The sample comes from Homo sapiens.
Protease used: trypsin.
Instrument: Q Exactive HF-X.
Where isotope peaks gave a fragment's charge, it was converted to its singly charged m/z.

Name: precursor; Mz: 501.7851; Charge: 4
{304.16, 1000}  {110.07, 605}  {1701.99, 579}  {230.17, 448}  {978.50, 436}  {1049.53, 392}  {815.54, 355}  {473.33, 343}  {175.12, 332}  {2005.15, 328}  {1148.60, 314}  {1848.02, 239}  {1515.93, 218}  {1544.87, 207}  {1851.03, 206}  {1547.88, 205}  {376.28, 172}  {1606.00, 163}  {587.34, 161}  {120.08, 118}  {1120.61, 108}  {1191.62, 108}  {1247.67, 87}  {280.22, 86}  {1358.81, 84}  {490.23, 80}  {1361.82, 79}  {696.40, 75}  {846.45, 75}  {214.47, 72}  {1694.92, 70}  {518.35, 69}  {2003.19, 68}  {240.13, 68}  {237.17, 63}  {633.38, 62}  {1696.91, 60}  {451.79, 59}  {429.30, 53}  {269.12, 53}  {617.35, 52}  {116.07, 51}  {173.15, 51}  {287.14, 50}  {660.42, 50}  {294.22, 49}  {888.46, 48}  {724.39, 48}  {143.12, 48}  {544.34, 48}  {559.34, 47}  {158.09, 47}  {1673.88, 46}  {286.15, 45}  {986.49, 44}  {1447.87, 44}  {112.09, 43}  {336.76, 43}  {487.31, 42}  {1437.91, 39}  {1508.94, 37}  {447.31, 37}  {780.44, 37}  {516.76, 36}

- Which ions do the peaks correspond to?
  376.28 (y1 +K(+229.16)), 473.33 (y2 +P), 237.17 (y2++), 978.50 (b6), 1049.53 (b7 +A), 1148.60 (b8 +V), 1247.67 (b9 +V), 516.76 (b7-NH3++), 1120.61 (a8), 110.07 (immonium H), 112.09 (immonium R-NH3), 120.08 (immonium F), 230.17 (cleaved tag)

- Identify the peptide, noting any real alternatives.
  * (+229.16)-RENPHDAVVFHPK(+229.16)	98%

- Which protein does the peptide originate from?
  Porphobilinogen deaminase (HMBS, P08397), residues 116 to 128.